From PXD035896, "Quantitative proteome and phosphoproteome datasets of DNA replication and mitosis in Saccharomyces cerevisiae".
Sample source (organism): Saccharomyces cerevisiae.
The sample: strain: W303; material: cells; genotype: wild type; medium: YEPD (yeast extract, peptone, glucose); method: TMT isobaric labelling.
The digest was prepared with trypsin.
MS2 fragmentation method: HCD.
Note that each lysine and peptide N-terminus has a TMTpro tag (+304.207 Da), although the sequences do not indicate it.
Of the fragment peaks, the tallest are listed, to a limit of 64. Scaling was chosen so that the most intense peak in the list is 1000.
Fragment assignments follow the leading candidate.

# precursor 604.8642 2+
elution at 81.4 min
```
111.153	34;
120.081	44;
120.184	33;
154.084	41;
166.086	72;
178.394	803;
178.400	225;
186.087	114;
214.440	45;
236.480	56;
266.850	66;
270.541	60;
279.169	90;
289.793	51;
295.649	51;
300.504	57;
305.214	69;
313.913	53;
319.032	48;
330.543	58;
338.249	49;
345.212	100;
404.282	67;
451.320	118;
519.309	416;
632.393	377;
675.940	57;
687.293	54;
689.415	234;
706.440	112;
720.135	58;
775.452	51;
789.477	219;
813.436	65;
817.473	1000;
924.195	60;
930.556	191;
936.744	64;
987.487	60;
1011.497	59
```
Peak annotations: 166.09 (y1 +F); 279.17 (y2 +I); 404.28 (b1 +V); 519.31 (b2 +D); 632.39 (b3 +I); 689.42 (b4 +G); 817.47 (b5 +Q); 930.56 (b6 +I); 789.48 (a5); 186.09 (internal GQ); 120.08 (F immonium); 305.21 (cleaved tag)
Potential peptides:
1. VDIGQIIF (confidence 99%)
Modifications: only the fixed ones; Explained intensity: 53%; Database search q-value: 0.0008; Protein: Large ribosomal subunit protein uL16 (RPL10, P41805); Location: 129-136; Species: Saccharomyces cerevisiae; Observed mass: 1207.714 Da; Cleavage: one end was not made by the enzyme